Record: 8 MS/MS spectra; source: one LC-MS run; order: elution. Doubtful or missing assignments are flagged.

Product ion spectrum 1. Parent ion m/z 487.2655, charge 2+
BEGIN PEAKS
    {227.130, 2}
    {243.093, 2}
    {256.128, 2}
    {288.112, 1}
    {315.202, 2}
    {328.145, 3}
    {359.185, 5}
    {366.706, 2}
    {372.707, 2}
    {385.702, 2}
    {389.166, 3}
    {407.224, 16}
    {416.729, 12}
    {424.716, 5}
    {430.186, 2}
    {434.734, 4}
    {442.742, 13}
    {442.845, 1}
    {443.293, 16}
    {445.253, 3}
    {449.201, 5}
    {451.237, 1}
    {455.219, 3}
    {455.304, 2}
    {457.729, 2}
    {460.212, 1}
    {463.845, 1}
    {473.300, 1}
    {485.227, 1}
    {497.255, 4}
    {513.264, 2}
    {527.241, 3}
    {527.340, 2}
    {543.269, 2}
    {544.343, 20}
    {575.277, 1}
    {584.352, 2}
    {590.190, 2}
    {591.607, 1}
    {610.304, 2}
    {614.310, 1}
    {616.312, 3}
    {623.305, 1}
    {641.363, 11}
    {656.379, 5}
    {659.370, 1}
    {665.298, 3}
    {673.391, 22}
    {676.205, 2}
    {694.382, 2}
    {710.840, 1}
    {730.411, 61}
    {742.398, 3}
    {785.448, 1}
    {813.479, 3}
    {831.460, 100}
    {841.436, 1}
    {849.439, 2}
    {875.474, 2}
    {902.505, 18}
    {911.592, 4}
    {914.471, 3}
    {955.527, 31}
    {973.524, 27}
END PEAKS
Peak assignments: y3+ +PKA at 315.20, y4+ +K at 443.29, y5+ +T at 544.34, y6+ +E at 673.39, y7+ +G at 730.41, y8+ +T at 831.46, y9+ +A at 902.51, b5+ at 430.19, b9++ at 442.74, y8-H2O++ at 407.22, precursor+ at 973.52, internal TGET at 389.17
Best hit: AATGETKPKA
Confidence: 0.99
Precursor error: -7.8 ppm | Cleavage: one end was not made by the enzyme | Order not fixed by the main ion series: P8-K9

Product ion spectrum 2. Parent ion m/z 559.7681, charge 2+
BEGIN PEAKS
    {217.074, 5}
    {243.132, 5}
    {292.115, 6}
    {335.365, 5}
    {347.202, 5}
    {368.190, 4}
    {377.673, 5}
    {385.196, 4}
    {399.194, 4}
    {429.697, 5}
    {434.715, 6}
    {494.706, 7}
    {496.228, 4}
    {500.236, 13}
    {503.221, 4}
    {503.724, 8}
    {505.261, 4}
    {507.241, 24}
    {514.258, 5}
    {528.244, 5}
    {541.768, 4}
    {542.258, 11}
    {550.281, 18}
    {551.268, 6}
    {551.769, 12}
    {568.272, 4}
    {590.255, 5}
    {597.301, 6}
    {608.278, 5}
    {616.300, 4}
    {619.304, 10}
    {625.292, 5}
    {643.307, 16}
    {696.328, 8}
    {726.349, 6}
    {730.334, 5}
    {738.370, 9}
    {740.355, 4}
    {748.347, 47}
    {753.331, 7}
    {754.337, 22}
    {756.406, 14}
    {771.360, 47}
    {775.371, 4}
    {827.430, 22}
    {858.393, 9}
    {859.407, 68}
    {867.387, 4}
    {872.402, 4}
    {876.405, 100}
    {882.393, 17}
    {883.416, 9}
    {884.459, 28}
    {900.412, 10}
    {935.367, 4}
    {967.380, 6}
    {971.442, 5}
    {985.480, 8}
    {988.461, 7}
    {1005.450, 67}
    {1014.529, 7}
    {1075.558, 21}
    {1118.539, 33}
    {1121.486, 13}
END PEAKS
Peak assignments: y3+ +GES at 292.12, y6+ +KQA at 619.30, y7+ +E at 748.35, y8+ +Q at 876.41, y9+ +E at 1005.45, y9++ at 503.22, b2+ +IE at 243.13, b4+ +QE at 500.24, b7+ +KQA at 827.43, b8+ +G at 884.46, b9++ +E at 507.24, y7-H2O+ at 730.33, y8-H2O+ at 858.39, y8-H2O++ at 429.70, y9-NH3++ at 494.71, b6-H2O+ at 738.37, precursor+ at 1118.54, internal QEKQ at 514.26
Best hit: IEQEKQAGES
Confidence: 0.99
Precursor error: -3.1 ppm | Cleavage: one end was not made by the enzyme | Order not fixed by the main ion series: K5-A7

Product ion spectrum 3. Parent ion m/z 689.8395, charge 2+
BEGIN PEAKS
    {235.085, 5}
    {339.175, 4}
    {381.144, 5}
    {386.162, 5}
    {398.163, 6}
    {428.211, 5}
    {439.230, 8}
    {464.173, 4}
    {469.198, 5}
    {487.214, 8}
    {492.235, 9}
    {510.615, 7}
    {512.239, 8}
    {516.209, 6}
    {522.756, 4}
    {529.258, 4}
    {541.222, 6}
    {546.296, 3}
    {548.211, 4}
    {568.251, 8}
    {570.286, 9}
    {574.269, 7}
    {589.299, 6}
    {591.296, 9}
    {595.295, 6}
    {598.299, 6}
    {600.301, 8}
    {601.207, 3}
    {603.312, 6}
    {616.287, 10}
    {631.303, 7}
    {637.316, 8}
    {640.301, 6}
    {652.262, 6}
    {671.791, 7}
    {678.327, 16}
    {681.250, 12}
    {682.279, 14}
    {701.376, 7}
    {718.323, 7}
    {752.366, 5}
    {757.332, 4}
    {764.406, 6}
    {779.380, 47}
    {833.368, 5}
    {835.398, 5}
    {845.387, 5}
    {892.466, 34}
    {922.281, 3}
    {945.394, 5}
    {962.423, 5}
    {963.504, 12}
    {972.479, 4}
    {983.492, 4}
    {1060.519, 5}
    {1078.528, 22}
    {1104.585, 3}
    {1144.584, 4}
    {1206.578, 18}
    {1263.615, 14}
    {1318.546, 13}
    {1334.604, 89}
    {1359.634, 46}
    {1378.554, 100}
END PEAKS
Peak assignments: y4+ at 492.24, y5+ +V at 591.30, y6+ +S at 678.33, y7+ +T at 779.38, y8+ +L at 892.47, y9+ +A at 963.50, y10+ +D at 1078.53, y11+ +Q at 1206.58, b5+ at 487.21, b6+ +L at 600.30, b11+ at 1144.58, y5-NH3+ at 574.27, y10-H2O+ at 1060.52, b4-H2O+ at 398.16, b5-H2O+ at 469.20
Best hit: TAQDALTSVKESE
Confidence: 0.99
Precursor error: +1.5 ppm | Cleavage: one end was not made by the enzyme | Order not fixed by the main ion series: T1-A2, K10-E11, S12-E13

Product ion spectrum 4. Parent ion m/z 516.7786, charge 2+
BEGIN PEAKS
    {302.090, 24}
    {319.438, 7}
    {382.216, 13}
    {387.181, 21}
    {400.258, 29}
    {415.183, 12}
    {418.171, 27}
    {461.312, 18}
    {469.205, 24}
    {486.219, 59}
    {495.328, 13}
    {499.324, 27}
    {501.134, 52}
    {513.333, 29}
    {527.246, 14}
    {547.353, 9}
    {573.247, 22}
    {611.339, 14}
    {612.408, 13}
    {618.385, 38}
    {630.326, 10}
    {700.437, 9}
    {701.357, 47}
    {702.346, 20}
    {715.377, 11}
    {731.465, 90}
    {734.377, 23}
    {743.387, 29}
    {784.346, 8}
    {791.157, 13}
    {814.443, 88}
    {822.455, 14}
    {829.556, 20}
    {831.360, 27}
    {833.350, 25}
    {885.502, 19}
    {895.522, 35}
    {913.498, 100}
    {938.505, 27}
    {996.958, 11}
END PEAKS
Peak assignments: y5+ at 547.35, y6+ +A at 618.39, y7+ +L at 731.47, b4+ at 415.18, b5+ +A at 486.22, b6+ +S at 573.25, b7+ +K at 701.36, b8+ +I at 814.44, b9+ +V at 913.50, a9+ at 885.50, internal LASK at 400.26
Best hit: ADDLASKIVT
Confidence: 0.99
Precursor error: -7.0 ppm | Cleavage: one end was not made by the enzyme | Order not fixed by the main ion series: A1-D3

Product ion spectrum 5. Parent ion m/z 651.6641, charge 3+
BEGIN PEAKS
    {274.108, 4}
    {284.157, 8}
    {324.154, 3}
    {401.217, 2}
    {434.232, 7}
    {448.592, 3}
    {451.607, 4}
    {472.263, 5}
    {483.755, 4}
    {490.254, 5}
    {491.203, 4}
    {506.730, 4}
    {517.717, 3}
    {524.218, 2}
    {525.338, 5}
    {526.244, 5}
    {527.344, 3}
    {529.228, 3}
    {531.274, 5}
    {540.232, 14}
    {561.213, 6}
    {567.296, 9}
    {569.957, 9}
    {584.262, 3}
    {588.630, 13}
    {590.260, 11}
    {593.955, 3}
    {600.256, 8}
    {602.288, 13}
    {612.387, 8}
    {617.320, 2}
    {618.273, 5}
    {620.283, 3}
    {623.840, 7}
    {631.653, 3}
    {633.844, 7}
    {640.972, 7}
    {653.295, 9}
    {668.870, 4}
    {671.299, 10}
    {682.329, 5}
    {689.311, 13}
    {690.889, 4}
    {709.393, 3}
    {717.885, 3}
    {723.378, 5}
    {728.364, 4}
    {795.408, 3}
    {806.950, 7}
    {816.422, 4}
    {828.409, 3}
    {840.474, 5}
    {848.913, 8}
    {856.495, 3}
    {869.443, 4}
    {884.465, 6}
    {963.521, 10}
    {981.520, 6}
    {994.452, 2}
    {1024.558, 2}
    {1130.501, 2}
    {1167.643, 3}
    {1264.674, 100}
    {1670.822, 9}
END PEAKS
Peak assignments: y3+ +PPA at 284.16, y5+ +KL at 525.34, y8+ +DIS at 840.47, y11+ +PET at 1167.64, y12+ +P at 1264.67, y14++ +VA at 717.89, b7+ at 618.27, b8+ +A at 689.31, y12-H2O++ at 623.84, y14-NH3++ at 709.39, b7-H2O+ at 600.26, b8-H2O+ at 671.30, b11-H2O+ at 994.45, internal PPE at 324.15, internal PPETD at 540.23
Best hit: SAASSDVAPPETDISKLPPA
Confidence: 0.90
Precursor error: -1.7 ppm | Cleavage: one end was not made by the enzyme | Order not fixed by the main ion series: S1-D6, P10-T12, D13-S15, K16-L17, P18-A20

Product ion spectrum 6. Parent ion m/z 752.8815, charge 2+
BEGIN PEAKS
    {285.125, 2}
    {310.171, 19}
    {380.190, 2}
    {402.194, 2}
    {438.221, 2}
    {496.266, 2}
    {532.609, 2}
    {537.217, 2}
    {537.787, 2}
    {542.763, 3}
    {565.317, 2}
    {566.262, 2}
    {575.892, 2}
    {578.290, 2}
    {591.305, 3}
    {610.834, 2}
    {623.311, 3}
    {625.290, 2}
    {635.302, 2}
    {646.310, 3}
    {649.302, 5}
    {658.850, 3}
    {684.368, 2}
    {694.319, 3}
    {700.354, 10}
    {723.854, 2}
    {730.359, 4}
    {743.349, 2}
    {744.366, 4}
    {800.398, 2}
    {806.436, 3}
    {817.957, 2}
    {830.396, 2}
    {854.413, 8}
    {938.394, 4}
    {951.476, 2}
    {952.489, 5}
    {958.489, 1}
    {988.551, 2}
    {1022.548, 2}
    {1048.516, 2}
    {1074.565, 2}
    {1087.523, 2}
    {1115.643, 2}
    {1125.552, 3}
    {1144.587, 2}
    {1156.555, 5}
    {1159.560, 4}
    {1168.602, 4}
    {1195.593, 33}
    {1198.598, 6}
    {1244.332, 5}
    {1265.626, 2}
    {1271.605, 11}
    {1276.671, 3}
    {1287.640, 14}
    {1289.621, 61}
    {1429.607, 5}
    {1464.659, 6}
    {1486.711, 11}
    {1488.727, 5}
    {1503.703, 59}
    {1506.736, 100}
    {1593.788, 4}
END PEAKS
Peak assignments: y3+ +PPP at 310.17, y9+ at 952.49, b6+ at 700.35, b8+ +PG at 854.41, b9+ +P at 951.48, b10+ +P at 1048.52, b11+ +F at 1195.59, precursor-NH3++ at 744.37
Best hit: FPPPNFPGPPFPPP
Confidence: 0.70

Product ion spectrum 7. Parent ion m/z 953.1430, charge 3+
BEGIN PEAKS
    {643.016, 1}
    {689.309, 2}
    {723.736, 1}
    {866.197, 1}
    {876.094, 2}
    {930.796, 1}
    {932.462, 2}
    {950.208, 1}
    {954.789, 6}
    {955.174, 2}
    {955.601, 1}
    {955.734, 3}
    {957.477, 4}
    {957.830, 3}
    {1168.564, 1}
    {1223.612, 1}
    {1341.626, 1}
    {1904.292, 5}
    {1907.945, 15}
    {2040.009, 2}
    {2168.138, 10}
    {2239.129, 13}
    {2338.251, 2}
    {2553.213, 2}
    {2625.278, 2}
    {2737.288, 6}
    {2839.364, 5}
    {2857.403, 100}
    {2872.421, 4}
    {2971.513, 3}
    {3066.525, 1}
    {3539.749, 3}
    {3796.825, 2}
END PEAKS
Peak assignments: y19+ at 2168.14, y20+ +A at 2239.13, y21+ +V at 2338.25, b8+ at 689.31, b14+ at 1341.63, b19++ at 932.46
Best hit: SAASSDVAPPETDISKLPPAARDLYER picked at isotope +1
Confidence: 0.60

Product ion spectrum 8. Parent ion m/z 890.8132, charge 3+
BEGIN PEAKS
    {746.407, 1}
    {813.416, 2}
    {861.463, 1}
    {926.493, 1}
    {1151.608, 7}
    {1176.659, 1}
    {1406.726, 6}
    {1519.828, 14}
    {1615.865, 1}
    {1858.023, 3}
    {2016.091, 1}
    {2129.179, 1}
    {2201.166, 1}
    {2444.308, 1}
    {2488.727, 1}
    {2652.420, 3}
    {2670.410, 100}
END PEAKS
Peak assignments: y8+ at 813.42, y9+ +L at 926.49, y12+ +PGA at 1151.61, y22+ at 2201.17, b12+ at 1176.66, b14+ +DD at 1406.73, b15+ +L at 1519.83, b19+ at 1858.02, b21+ +SA at 2016.09, b22+ +L at 2129.18, b25+ +SDL at 2444.31, precursor+ at 2670.41
Best hit: VADALTKAVGHLDDLPGALSALSDLHA
Confidence: 0.90
Precursor error: +5.7 ppm | Cleavage: one end was not made by the enzyme | Order not fixed by the main ion series: V1-L5, T6-L12, P16-A18, S20-A21, S23-L25, H26-A27

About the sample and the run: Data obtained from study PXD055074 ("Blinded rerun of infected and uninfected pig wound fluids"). The biological source of the sample is Sus scrofa domesticus. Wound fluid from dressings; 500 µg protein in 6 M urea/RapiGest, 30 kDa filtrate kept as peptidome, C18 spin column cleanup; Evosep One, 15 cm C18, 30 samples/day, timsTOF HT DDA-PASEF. Proteins were proteolysed with trypsin. The peptides were measured on timsTOF HT.